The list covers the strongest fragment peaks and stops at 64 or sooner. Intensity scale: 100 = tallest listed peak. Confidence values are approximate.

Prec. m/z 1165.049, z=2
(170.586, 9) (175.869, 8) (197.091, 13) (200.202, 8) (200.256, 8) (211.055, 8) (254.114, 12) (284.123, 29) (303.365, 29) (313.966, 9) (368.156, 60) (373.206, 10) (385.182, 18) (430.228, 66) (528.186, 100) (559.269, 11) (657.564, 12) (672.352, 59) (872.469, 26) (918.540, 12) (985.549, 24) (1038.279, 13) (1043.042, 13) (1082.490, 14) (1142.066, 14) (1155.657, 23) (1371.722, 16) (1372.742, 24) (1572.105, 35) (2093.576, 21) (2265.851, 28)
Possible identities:
#1 VN[Ammonia-loss]GNC[Carbamidomethyl]PADFSEGLLSILEGPEK (confidence 0.70)
#2 another sequence or form (confidence 0.30)
Measured neutral mass: 2328.083 Da
Assignments:
(170.586, 9)[n/a] (175.869, 8)[n/a] (197.091, 13)[b2] (200.202, 8)[n/a] (200.256, 8)[n/a] (211.055, 8)[n/a] (254.114, 12)[b3] (284.123, 29)[internal PAD] (303.365, 29)[n/a] (313.966, 9)[n/a] (368.156, 60)[b4] (373.206, 10)[y3] (385.182, 18)[n/a] (430.228, 66)[y4] (528.186, 100)[b5] (559.269, 11)[y5] (657.564, 12)[n/a] (672.352, 59)[y6] (872.469, 26)[y8] (918.540, 12)[n/a] (985.549, 24)[y9] (1038.279, 13)[n/a] (1043.042, 13)[n/a] (1082.490, 14)[n/a] (1142.066, 14)[n/a] (1155.657, 23)[y11] (1371.722, 16)[y13] (1372.742, 24)[n/a] (1572.105, 35)[n/a] (2093.576, 21)[n/a] (2265.851, 28)[n/a]

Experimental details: The sample derives from Schistosoma mansoni. Sample conditions: material: esophageal fragment of adult worm; time: adult, 45 days after mouse infection. Proteolysis: trypsin. What were the spectra measured on? Q Exactive HF.